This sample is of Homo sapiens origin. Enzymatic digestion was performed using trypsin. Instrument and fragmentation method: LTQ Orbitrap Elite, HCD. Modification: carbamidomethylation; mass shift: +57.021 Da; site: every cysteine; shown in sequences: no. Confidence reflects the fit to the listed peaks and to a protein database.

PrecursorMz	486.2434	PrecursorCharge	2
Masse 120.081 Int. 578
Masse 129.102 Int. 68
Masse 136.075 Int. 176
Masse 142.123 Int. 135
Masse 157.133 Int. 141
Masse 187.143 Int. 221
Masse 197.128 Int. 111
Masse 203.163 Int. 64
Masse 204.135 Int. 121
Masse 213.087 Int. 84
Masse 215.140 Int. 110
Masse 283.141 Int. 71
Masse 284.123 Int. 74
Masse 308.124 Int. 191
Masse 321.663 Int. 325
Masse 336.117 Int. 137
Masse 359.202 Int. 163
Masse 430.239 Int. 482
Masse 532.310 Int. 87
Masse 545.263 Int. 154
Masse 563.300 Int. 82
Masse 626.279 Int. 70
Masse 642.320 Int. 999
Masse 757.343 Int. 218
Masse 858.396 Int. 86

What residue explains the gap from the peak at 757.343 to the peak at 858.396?
The gap equals 101.053 and corresponds to threonine (T), which has a residue mass of 101.048.

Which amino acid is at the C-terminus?
Arginine, R.

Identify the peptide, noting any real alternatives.
LTDPDAPSR
Match probability: 0.99

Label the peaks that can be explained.
| m/z | ion |
|---|---|
| 187.143 | a2 |
| 197.128 | b2-H2O |
| 213.087 | internal-DP |
| 215.140 | b2 |
| 284.123 | internal-PDA |
| 321.663 | y6++ |
| 359.202 | y3 |
| 430.239 | y4 |
| 545.263 | y5 |
| 642.320 | y6 |
| 757.343 | y7 |
| 858.396 | y8 |

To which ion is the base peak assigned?
The ion observed at m/z 642.320 is y6. It represents the last 6 residues (PDAPSR), charge 1+.

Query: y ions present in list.
y3, y4, y5, y6, y7 and y8.

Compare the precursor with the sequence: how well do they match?
The calculated m/z is 486.2433, so the error is +0.3 ppm.

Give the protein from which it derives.
Phosphatidylethanolamine-binding protein 1 (PEBP1, P30086), residues 68 to 76.